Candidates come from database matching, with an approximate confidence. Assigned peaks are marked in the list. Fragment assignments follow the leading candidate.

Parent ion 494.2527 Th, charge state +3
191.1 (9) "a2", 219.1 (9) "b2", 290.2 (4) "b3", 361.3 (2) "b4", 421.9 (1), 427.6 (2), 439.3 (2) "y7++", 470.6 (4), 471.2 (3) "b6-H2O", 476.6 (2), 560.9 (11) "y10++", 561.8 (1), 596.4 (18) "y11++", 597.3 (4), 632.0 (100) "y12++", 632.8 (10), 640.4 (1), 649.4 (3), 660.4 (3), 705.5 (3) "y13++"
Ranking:
  AFAAGADIKEMQTK, probability 0.90
PTMs: none
Chemical formula: C64H105N17O21S
Calculated monoisotopic mass: 1479.7392 Da
Precursor mass error: -2.0 ppm
Intensity explained: 84%
Backbone bonds with an ion: 5 of 13
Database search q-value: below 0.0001
From protein: Enoyl-CoA hydratase, mitochondrial (A0A8W8ICD2)
Location: 99-112
Organism: Magallana gigas
Residues whose order the peaks leave open: G5-D7, I8-K14

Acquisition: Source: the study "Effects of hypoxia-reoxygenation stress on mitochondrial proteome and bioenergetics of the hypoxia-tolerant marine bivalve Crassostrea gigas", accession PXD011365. Taxon: Magallana gigas. Recorded for this sample: material: gill mitochondria; extract: phosphoprotein-enriched mitochondrial proteins. Digestion: trypsin. Low-resolution MS/MS; allow 0.5 m/z on fragment masses.